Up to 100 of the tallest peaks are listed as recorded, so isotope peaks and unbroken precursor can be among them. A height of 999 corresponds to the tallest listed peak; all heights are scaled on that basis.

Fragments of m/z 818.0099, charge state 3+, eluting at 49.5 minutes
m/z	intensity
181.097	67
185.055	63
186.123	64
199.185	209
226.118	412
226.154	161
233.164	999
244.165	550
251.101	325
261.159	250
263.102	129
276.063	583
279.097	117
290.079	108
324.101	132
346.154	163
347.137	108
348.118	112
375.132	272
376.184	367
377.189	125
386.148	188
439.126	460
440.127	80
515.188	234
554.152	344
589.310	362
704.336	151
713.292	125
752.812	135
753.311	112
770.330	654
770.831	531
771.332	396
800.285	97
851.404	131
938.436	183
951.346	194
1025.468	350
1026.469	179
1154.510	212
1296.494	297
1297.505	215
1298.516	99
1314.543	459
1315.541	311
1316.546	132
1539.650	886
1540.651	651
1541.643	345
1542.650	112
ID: LFDYC(cam)DVPQC(cam)ESSFDC(cam)GKPK (99%)
Backbone bonds with an ion: 11 of 19 | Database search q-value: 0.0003 | Observed mass: 2451.008 Da | Stretches of unproven order: L1-F2, Y4-V7, P8-Q9, C16-K18, P19-K20
Peak identities: 186.12 = int GK; 226.12 = int PQ; 226.15 = y2-H2O+; 233.16 = a2+; 244.17 = y2+; 251.10 = int DY-CO; 261.16 = b2+; 263.10 = int FD; 276.06 = int C(cam)D; 279.10 = int DY; 290.08 = int C(cam)E; 324.10 = int YC(cam); 346.15 = int C(cam)GK; 375.13 = int C(cam)DV; 376.18 = b3+; 377.19 = b3+ M+1; 386.15 = int PQC(cam); 439.13 = int DYC(cam); 440.13 = int DYC(cam) M+1; 515.19 = int PQC(cam)E; 554.15 = int DYC(cam)D; 589.31 = y5+; 704.34 = y6+; 713.29 = y12-NH3++; 770.33 = y13++; 770.83 = y13++ M+1; 771.33 = y13++ M+2; 851.40 = y7+; 938.44 = y8+; 1025.47 = y9+; 1026.47 = y9+ M+1; 1154.51 = y10+; 1314.54 = y11+; 1315.54 = y11+ M+1; 1316.55 = y11+ M+2; 1539.65 = y13+; 1540.65 = y13+ M+1; 1541.64 = y13+ M+2; 1542.65 = y13+ M+3

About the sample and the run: The sample under study is from Bos taurus. The sample: strain: TBL20 (BL20 infected with Theileria annulata Hissar); material: extracellular vesicles from culture supernatant; treatment: Theileria annulata infection; time: 12 hours conditioning; medium: RPMI with 20% EV-depleted fetal calf serum; extract: ultracentrifugation EV pellet, tryptic digest. Protease for the digest: trypsin. Acquisition instrument: Q Exactive.